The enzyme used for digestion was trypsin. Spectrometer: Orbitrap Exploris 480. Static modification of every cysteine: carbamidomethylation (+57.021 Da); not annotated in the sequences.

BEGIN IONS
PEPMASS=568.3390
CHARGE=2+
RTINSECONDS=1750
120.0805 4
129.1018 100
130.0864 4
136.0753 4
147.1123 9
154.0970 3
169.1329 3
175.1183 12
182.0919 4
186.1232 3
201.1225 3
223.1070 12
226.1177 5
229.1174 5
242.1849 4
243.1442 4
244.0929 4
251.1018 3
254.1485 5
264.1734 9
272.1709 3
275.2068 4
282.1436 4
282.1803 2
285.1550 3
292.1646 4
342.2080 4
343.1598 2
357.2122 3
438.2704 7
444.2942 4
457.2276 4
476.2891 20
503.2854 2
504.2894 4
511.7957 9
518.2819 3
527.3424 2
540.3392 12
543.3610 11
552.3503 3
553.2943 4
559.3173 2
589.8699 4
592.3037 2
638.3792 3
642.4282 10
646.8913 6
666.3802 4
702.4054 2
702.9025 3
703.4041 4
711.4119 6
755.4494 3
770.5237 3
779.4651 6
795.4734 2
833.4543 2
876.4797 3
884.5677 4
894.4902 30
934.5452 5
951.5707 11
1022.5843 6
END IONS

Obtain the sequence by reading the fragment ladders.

A precursor at m/z 568.3390 with charge 2+ means a neutral mass of 1134.663 Da.

y-ion series, C-terminus onward, starting at 19.018 (water plus a proton):
y1 147.1123: +128.0945 = K
y2 275.2068: +128.0945 = K
y3 438.2704: +163.0636 = Y
y4 553.2943: +115.0239 = D
y5 666.3802: +113.0859 = L/I
y6 779.4651: +113.0849 = L/I
y7 894.4902: +115.0251 = D
y8 1022.5843: +128.0941 = K
End of the y ladder to MH+: 113.09 = L/I

The b-ion series, read from the N-terminus, with a start of 1.007 (one proton):
b2 242.1849: +241.1776 = a gap (could be K + L/I, in either order)
b3 357.2122: +115.0273 = D

With a calculated mass of 1134.665 Da, IKDLLDYKK is the matched peptide. Caveat: nothing in these steps tells L from I.

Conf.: high, 99%
Fragment matches: 147.1123 is y1; 275.2068 is y2; 438.2704 is y3; 553.2943 is y4; 666.3802 is y5; 779.4651 is y6; 894.4902 is y7; 1022.5843 is y8; 511.7957 is y8²⁺; 242.1849 is b2; 357.2122 is b3; 129.1018 is y1-H2O; 130.0864 is y1-NH3; 876.4797 is y7-H2O; 503.2854 is y8-NH3²⁺; 457.2276 is internal DLLD; 136.0753 is Y immonium